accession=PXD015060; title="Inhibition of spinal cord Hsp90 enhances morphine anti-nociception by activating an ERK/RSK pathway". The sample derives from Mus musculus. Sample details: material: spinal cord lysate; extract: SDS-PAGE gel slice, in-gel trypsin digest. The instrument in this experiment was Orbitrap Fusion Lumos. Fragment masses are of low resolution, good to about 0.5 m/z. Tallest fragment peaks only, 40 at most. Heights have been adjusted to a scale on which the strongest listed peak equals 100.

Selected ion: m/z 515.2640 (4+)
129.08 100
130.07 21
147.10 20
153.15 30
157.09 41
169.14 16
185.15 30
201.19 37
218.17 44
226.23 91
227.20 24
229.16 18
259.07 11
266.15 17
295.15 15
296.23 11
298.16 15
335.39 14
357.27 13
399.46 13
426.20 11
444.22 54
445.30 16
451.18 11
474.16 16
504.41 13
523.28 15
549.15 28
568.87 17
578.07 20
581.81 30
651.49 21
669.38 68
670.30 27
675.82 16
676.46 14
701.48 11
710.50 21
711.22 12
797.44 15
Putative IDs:
#1 SPMPKS(ph)PVEEVKPKPEAK	85%
#2 S(ph)PMPKSPVEEVKPKPEAK	10%
Same sequence; the site is what is uncertain.
Modifications: phosphorylation on S6 | Chemical formula: C88H149N22O30PS | Theoretical neutral mass: 2057.0268 Da | Mass error: +0.0 ppm | Cleavages seen: 8 of 17 | Source protein: Neurofilament medium polypeptide (Nefm, P08553) | Position in protein: 605-622
Peaks accounted for, assuming the first:
147.10,y1
218.17,y2
444.22,y4
669.38,y6
335.39,y6^2+
797.44,y7
399.46,y7^2+
578.07,y10^2+
675.82,y12^2+
451.18,y12^3+
185.15,b2
129.08,y1-H2O
426.20,y4-H2O
504.41,y9-H2O^2+
710.50,y13-H3PO4^2+
298.16,b3-H2O
523.28,b5-H2O
157.09,a2
445.30,y4 M+1
670.30,y6 M+1